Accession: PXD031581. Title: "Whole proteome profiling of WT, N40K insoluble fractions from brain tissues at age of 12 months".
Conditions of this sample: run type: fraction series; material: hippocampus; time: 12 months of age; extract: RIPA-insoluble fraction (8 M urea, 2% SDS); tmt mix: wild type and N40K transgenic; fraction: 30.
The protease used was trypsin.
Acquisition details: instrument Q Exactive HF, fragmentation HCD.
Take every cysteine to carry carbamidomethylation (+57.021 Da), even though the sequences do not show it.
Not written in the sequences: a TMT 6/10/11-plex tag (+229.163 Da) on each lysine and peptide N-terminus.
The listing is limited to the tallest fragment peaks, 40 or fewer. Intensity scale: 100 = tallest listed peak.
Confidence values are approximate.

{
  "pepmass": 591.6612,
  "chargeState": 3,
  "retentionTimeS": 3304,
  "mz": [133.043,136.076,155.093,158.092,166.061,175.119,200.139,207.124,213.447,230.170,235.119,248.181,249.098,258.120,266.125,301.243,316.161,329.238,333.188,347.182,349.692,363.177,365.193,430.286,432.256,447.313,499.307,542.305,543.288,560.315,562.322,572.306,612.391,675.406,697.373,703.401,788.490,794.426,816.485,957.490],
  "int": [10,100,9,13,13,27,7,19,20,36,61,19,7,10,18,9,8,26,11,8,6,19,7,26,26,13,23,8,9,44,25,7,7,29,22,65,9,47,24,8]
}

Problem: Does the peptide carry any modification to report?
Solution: No.

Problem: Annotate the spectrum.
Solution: 175.119 (y1), 333.188 (y3), 432.256 (y4), 560.315 (y5), 697.373 (y6), 794.426 (y7), 957.490 (y8), 329.238 (b1), 430.286 (b2), 703.401 (b4), 816.485 (b5), 158.092 (y1-NH3), 316.161 (y3-NH3), 542.305 (y5-H2O), 543.288 (y5-NH3), 572.306 (b3-H2O), 301.243 (a1), 562.322 (a3), 675.406 (a4), 788.490 (a5), 207.124 (int. PH-CO), 235.119 (int. PH), 266.125 (int. HQ), 363.177 (int. PHQ), 365.193 (int. HQV), 133.043 (C(cam) immonium), 136.076 (Y immonium), 230.170 (cleaved tag)

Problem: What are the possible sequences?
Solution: VTCLLYPHQVSAR
Probability correct: 0.99

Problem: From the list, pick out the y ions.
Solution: y1, y3, y4, y5, y6, y7 and y8.